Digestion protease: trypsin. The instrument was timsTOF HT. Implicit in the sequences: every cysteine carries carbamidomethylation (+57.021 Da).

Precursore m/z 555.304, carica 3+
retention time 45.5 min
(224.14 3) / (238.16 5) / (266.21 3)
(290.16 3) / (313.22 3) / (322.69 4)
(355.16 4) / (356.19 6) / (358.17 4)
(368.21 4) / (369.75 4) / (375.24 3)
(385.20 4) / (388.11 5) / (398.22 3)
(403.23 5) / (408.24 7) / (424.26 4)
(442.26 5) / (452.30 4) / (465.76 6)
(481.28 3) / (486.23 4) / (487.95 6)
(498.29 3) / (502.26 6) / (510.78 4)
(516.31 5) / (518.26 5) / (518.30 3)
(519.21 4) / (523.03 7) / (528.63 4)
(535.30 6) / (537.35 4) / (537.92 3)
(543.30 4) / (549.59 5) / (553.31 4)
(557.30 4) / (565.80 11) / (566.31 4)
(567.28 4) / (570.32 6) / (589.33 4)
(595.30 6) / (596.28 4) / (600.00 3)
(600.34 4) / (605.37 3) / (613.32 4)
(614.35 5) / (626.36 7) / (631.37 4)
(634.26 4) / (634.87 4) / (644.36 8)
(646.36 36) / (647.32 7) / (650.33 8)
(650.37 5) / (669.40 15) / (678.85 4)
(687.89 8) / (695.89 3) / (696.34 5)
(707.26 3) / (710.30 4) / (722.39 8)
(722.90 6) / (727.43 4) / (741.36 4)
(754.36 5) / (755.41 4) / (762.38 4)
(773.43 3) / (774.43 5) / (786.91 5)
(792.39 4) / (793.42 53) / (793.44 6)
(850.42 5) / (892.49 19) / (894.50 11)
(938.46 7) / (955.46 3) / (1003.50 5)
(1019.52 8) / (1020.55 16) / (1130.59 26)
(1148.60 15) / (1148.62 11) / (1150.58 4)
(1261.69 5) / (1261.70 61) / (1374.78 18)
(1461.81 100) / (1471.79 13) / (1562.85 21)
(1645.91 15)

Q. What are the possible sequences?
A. TTSILQQVFGAQDKK
How sure: confident, 99%

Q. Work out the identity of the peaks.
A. 518.30 (y4), 589.33 (y5), 646.36 (y6), 793.42 (y7), 892.49 (y8), 1020.55 (y9), 510.78 (y9^2), 1148.60 (y10), 1261.69 (y11), 1374.78 (y12), 687.89 (y12^2), 1461.81 (y13), 1562.85 (y14), 403.23 (b4), 516.31 (b5), 644.36 (b6), 1003.50 (y9-17), 502.26 (y9-17^2), 1130.59 (y10-18), 565.80 (y10-18^2), 722.39 (y13-18^2), 722.90 (y13-17^2), 773.43 (y14-17^2), 385.20 (b4-18), 498.29 (b5-18), 626.36 (b6-18), 755.41 (b7-17)

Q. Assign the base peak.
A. The identity of the m/z 1461.81 peak is y13: the last 13 residues (SILQQVFGAQDKK), charge 1+.

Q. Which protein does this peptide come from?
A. DUF4197 domain-containing protein (D1631_12925, A0A3M7TGR0), residues 252 to 266; the same sequence is also encoded elsewhere (other genes: 1).